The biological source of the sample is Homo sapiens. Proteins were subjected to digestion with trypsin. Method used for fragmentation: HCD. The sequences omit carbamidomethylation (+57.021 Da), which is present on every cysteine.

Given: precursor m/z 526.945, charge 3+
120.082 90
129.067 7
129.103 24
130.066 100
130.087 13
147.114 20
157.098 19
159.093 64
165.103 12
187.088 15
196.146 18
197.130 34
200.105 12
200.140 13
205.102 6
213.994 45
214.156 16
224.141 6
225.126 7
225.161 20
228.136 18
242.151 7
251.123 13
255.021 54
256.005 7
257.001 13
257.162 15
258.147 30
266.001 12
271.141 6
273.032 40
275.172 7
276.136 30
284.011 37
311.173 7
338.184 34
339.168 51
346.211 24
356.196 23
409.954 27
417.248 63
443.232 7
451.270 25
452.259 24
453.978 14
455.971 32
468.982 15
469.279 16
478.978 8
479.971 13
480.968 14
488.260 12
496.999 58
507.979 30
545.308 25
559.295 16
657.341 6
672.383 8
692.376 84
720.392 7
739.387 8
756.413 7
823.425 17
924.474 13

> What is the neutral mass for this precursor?
1577.813 Da, i.e. (m/z − 1.00728) × 3.

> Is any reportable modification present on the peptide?
The answer is no.

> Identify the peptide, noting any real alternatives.
QINLWTMFQAAQK
Match probability: 99%

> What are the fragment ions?
y1 = 147.11, y2 = 275.17, y3 = 346.21, y4 = 417.25, y5 = 545.31, y6 = 692.38, y7 = 823.43, y8 = 924.47, b2 = 242.15, b3 = 356.20, b4 = 469.28, b6 = 756.41, y1-H2O = 129.10, y1-NH3 = 130.09, y2-H2O = 257.16, y2-NH3 = 258.15, b2-H2O = 224.14, b2-NH3 = 225.13, b3-H2O = 338.18, b3-NH3 = 339.17, b4-H2O = 451.27, b4-NH3 = 452.26, b6-NH3 = 739.39, a2 = 214.16, internal QA = 200.11, internal IN-CO = 200.14, internal IN = 228.14, internal QAA = 271.14, internal FQ = 276.14, imm. F = 120.08, imm. W = 159.09

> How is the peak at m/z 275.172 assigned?
The peak at m/z 275.172 is the ion y2, which here means the last 2 residues (QK), charge 1+.

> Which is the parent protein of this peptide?
AT-rich interactive domain-containing protein 5B (ARID5B, Q14865), residues 349 to 361.

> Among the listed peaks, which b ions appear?
b2, b3, b4 and b6.

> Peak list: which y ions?
y1, y2, y3, y4, y5, y6, y7 and y8.